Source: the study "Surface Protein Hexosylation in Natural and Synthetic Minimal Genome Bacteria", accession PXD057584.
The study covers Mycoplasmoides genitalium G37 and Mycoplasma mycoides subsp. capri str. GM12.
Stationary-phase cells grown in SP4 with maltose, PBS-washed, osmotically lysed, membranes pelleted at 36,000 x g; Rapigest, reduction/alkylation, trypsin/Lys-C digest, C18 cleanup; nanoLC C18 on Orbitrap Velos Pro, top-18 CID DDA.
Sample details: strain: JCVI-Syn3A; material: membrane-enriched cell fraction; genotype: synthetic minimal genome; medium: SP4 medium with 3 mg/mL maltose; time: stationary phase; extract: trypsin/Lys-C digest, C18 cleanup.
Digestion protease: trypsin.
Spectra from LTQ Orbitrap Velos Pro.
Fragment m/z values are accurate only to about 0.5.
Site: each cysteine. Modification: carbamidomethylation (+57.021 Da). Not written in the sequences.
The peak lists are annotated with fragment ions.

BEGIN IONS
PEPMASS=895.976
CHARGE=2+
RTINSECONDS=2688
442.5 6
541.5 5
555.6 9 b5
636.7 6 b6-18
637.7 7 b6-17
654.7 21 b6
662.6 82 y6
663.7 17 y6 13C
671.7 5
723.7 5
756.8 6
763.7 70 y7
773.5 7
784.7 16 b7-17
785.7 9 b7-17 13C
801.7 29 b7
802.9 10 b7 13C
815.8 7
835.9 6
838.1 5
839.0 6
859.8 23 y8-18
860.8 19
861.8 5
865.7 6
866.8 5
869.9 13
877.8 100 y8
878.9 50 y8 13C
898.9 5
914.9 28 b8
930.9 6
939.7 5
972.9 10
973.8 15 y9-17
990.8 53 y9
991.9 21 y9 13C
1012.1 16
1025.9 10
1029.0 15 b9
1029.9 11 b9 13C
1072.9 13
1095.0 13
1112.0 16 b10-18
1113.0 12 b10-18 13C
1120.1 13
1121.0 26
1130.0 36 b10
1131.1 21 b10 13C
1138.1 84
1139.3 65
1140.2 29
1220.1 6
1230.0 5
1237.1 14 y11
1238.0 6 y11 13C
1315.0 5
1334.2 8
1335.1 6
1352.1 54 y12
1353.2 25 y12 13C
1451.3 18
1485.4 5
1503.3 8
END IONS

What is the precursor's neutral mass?
The value is 1789.937 Da, the product of (m/z − 1.00728) and 2.

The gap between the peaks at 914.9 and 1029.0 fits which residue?
Gap of 114.1 observed, consistent with residue mass 114.0 for asparagine (N).

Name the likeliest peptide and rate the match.
INLVDVFLNTPFEGGR (prob. 99%)

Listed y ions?
y6, y7, y8, y9, y11 and y12.

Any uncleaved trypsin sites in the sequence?
None were missed.

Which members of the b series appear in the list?
b5, b6, b7, b8, b9 and b10.